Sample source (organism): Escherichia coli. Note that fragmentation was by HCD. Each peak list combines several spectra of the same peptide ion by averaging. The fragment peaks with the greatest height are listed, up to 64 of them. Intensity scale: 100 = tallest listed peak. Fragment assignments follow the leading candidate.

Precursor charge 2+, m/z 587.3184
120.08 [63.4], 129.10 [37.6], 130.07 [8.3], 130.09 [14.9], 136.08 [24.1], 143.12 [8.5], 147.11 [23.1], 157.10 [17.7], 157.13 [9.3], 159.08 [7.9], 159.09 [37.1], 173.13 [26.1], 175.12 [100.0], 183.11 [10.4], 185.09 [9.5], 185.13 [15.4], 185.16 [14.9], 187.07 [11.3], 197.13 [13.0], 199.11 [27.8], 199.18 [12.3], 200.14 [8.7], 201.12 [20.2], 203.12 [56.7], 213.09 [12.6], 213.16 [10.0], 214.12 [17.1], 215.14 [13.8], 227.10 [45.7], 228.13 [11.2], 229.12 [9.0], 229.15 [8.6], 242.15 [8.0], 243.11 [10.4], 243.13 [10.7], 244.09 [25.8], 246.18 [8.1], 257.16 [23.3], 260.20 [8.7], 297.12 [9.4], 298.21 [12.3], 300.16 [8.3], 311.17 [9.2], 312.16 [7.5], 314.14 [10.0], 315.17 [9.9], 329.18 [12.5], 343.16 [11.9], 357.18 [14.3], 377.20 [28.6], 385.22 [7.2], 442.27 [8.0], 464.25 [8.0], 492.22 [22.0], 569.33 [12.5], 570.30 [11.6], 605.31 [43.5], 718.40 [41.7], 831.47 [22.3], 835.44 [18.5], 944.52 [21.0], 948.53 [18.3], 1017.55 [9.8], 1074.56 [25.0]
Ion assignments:
- y1 +R, 175.12
- y3 +MA, 377.20
- y4 +D, 492.22
- y5 +I, 605.31
- y6 +L, 718.40
- y7 +L, 831.47
- y9 +GE, 1017.55
- y10 +G, 1074.56
- b2 +VG, 157.10
- b3 +G, 214.12
- b4 +E, 343.16
- b6 +LL, 569.33
- a2, 129.10
- a4, 315.17
- internal GGE, 244.09
- internal GEL, 300.16
- internal GGEL, 357.18
Best match: VGGELLIDMAR
Chance of being right: 99%
Modifications: none
Elemental formula: C50H88N14O16S
Calculated mass: 1172.6223 Da
Residues whose order the peaks leave open: M9-A10